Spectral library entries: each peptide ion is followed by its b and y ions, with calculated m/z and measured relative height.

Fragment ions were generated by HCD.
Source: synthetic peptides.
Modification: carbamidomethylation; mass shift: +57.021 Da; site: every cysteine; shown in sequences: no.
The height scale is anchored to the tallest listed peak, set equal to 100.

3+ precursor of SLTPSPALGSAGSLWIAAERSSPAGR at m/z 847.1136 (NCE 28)
175.119 15 y1
201.123 28 b2
302.171 19 b3
557.802 8 y11^2+
750.900 7 y14^2+
779.410 16 y15^2+
814.929 26 y16^2+
858.445 31 y17^2+
859.438 7 y8
886.956 100 y18^2+
943.498 40 y19^2+
979.016 18 y20^2+
1001.512 7 y10
1027.542 75 y21^2+
1071.059 30 y22^2+
1119.585 85 y23^2+
1170.109 15 y24^2+

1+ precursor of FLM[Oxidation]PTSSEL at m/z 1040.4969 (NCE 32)
261.160 21 b2
348.177 3 y3
408.195 42 b3
435.209 7 y4
536.256 5 y5
606.296 4 b5
633.309 100 y6
693.328 2 b6
780.344 8 y7
780.360 8 b7
909.402 2 b8

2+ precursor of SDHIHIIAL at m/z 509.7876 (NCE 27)
132.102 28 y1
203.066 1 b2
203.139 64 y2
295.638 7 b5^2+
316.223 6 y3
340.125 7 b3
352.180 48 b6^2+
408.722 58 b7^2+
444.240 90 b8^2+
566.366 3 y5
590.268 59 b5
679.450 1 y6
703.352 100 b6
816.436 56 b7
887.473 22 b8

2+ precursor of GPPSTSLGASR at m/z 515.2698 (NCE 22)
155.081 73 b2
175.119 1 y1
252.134 10 b3
262.151 3 y2
333.188 3 y3
339.166 7 b4
390.210 15 y4
438.233 24 y9^2+
440.214 6 b5
486.759 11 y10^2+
503.294 8 y5
527.246 4 b6
590.326 14 y6
640.330 6 b7
691.373 9 y7
697.352 1 b8
768.389 1 b9
778.405 13 y8
855.421 1 b10
875.458 100 y9

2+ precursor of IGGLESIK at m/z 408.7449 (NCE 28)
147.113 7 y1
171.113 12 b2
228.134 4 b3
260.197 2 y2
295.181 1 y5^2+
347.229 5 y3
352.203 1 y7^2+
476.271 4 y4
557.293 1 b6
646.377 24 y6
703.398 100 y7

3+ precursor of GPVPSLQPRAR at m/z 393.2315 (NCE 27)
155.081 21 b2
175.119 1 y1
246.156 1 y2
250.159 1 y4^2+
254.150 3 b3
314.188 1 y5^2+
370.730 1 y6^2+
414.246 5 y7^2+
462.772 100 y8^2+
499.310 2 y4
502.288 1 b10^2+
512.307 11 y9^2+
560.833 1 y10^2+
627.369 1 y5
679.377 1 b7
740.453 1 y6
827.485 1 y7
924.537 1 y8

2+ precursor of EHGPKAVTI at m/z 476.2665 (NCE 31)
132.102 44 y1
233.150 100 y2
267.109 70 b2
310.661 2 b6^2+
324.130 16 b3
343.216 2 y7^2+
360.195 7 b7^2+
403.255 2 y4
410.719 12 b8^2+
411.745 24 y8^2+
531.350 4 y5
549.278 8 b5
620.315 17 b6
628.403 11 y6
685.424 42 y7
719.383 43 b7
820.431 18 b8

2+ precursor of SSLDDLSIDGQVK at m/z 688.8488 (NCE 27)
147.113 9 y1
175.071 19 b2
246.181 8 y2
288.155 6 b3
374.240 2 y3
403.182 17 b4
430.248 1 y8^2+
431.261 22 y4
487.761 1 y9^2+
518.209 16 b5
545.275 1 y10^2+
546.288 31 y5
601.817 12 y11^2+
631.293 11 b6
645.333 2 y12^2+
659.372 31 y6
718.325 4 b7
746.404 100 y7
831.409 1 b8
859.488 27 y8
946.436 1 b9
974.515 31 y9
1003.458 1 b10
1089.542 52 y10
1131.516 1 b11
1202.626 10 y11
1230.585 1 b12
1289.658 1 y12

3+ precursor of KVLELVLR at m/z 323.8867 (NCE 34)
175.119 100 y1
194.139 1 y3^2+
228.171 6 b2
288.203 78 y2
341.255 10 b3
387.271 70 y3
470.297 7 b4
500.355 8 y4
583.381 4 b5